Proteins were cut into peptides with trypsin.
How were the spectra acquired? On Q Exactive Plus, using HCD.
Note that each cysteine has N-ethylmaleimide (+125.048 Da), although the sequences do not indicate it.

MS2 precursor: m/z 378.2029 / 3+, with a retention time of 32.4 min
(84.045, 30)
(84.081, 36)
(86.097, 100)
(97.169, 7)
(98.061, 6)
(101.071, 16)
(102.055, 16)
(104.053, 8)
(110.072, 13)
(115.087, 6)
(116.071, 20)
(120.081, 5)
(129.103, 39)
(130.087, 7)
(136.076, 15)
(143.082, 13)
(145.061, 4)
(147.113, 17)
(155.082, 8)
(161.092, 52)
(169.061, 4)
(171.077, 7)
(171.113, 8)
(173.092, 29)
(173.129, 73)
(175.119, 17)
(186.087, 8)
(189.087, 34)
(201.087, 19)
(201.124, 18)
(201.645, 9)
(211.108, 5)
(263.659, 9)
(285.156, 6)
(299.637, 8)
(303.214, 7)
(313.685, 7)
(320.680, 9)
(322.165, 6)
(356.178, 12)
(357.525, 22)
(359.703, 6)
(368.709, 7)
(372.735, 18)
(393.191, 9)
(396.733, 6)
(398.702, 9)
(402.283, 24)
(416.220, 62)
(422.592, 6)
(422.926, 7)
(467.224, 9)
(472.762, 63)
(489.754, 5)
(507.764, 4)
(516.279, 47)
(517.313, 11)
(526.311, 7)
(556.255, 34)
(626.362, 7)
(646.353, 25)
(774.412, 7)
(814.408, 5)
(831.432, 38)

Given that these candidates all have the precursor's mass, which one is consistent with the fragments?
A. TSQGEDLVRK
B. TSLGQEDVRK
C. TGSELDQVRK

Candidate B. Tally of matched b and y ions: 7 for A, 12 for B and 5 for C.

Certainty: 0.99
Labelled peaks: E-H2O immonium (84.05), K-NH3 immonium (84.08), L/I immonium (86.10), Q immonium (101.07), E immonium (102.06), y1-H2O (129.10), y1-NH3 (130.09), y1 (147.11), a2 (161.09), b2-H2O (171.08), int. LG (171.11), int. SL-CO (173.13), int. GQ (186.09), b2 (189.09), int. SL (201.12), y3 2+ (201.65), y2 (303.21), y3 (402.28), y7 2+ (416.22), y8 2+ (472.76), y9-NH3 2+ (507.76), y9 2+ (516.28), y4 (517.31), y5 (646.35), y6 (774.41), y7-NH3 (814.41), y7 (831.43)